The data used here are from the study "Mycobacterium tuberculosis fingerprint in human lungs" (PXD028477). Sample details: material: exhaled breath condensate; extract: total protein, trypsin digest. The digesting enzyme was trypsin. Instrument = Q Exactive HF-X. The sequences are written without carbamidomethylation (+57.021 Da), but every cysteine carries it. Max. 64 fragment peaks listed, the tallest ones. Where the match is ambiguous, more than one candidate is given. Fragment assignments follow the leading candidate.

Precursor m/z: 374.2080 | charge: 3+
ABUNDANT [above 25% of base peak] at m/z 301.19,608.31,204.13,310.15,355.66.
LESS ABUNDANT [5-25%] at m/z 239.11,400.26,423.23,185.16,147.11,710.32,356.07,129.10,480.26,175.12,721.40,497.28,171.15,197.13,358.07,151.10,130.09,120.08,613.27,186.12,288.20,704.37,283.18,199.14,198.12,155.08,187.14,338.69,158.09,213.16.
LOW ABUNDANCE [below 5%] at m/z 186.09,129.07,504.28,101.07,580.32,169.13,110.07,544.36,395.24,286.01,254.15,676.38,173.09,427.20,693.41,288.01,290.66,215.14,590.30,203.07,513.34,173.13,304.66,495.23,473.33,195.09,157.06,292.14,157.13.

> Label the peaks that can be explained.
y1+ +R (175.12), y3+ +HD (427.20), y5+ +GE (613.27), y6+ +P (710.32), y6++ (355.66), b2+ +LV (213.16), y1-NH3+ (158.09), a2+ (185.16), imm H (110.07)

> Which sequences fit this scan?
LVVVPGEHDR
Posterior probability: 0.99
Another precursor seems to contribute: THAIGQIVPGK, charge 3, m/z 374.22; its peaks: y1+ (147.11), y2+ (204.13), b2+ (239.11), y3+ (301.19), b3+ (310.15), y4+ (400.26), b4+ (423.23), b5+ (480.26), y5+ (513.34), b6+ (608.31), b7+ (721.40)